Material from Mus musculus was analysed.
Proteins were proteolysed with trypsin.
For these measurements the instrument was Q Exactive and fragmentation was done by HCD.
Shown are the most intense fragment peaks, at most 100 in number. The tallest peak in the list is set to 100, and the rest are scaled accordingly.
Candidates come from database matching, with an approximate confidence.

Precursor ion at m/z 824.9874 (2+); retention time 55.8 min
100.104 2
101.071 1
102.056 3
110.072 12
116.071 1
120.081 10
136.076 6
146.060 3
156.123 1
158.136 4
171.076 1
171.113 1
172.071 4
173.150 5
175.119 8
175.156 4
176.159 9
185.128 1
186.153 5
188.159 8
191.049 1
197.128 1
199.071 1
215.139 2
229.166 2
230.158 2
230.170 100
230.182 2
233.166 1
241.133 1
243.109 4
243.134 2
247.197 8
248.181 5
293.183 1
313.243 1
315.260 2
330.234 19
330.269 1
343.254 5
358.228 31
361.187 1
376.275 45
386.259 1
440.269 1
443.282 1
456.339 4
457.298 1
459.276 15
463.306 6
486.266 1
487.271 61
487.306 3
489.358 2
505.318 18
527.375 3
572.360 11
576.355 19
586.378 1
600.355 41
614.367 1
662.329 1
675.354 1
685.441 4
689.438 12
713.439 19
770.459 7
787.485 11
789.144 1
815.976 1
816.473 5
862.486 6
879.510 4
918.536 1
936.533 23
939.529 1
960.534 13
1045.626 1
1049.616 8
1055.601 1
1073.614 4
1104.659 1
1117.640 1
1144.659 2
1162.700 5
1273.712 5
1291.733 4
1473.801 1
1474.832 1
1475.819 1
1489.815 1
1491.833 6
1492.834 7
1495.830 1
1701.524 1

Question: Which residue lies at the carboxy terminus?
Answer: K (lysine).

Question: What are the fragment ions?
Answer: 101.07: imm. Q, 102.06: imm. E, 171.11: internal-LG, 185.13: internal-LA, 215.14: internal-EL-CO, 230.17: intact tag, 243.13: internal-EL, 330.23: a1+, 358.23: b1+, 361.19: internal-LGW[+3.9949], 376.28: y1+, 459.28: a2+, 487.27: b2+, 487.31: y2-H2O+, 505.32: y2+, 572.36: a3+, 576.36: y3+, 600.36: b3+, 685.44: a4+, 689.44: y4+, 713.44: b4+, 770.46: b5+, 815.98: precursor-H2O++, 816.47: precursor-NH3++, 862.49: y5-NH3+, 879.51: y5+, 936.53: y6+, 960.53: b6+, 1045.63: a7+, 1049.62: y7+, 1055.60: b7-H2O+, 1073.61: b7+, 1144.66: b8+, 1162.70: y8+, 1291.73: y9+

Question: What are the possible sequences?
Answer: [+229.1629]-QELLGW[+3.9949]LAEK[+229.1629] (0.90)